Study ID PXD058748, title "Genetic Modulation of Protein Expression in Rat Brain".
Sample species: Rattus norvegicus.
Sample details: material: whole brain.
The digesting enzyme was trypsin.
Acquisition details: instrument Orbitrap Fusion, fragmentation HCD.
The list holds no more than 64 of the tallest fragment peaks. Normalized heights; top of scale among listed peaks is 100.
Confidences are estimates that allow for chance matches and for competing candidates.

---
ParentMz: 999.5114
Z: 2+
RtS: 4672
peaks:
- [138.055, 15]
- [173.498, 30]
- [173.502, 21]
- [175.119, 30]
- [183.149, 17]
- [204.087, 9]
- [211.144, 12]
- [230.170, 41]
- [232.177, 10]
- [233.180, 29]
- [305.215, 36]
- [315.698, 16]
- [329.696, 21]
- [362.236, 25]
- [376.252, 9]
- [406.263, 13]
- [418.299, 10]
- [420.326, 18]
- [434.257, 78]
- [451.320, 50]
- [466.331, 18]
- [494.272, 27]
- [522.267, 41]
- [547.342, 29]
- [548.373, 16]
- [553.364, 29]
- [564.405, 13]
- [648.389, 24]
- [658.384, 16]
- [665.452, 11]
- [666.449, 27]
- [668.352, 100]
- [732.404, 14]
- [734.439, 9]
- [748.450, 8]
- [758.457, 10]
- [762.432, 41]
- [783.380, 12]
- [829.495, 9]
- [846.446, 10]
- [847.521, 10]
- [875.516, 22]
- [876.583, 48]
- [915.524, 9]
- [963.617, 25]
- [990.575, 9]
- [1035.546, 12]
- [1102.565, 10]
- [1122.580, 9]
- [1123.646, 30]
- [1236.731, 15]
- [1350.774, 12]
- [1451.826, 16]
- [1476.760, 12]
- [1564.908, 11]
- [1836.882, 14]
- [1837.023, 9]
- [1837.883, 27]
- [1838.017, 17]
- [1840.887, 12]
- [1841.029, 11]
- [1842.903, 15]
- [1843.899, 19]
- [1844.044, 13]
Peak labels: 175.119 is y1 +R; 668.352 is y5; 783.380 is y6 +D; 1476.760 is y12; 362.236 is b1 +(tmtpro)-G; 522.267 is b2 +C(cam); 732.404 is b4 +PL; 846.446 is b5 +N; 1102.565 is b7 +QQ; 494.272 is a2; 305.215 is intact tag
Proposed sequence: (tmtpro)-GC(cam)PLNQQIDFQAFR 0.99
Formula: C82[13C]7H137N23[15N]2O25S | Precursor mass error: -1.6 ppm | Backbone bonds with an ion: 8 of 13 | Taxon: Rattus norvegicus | Order not fixed by the main ion series: P3-L4, F10-F13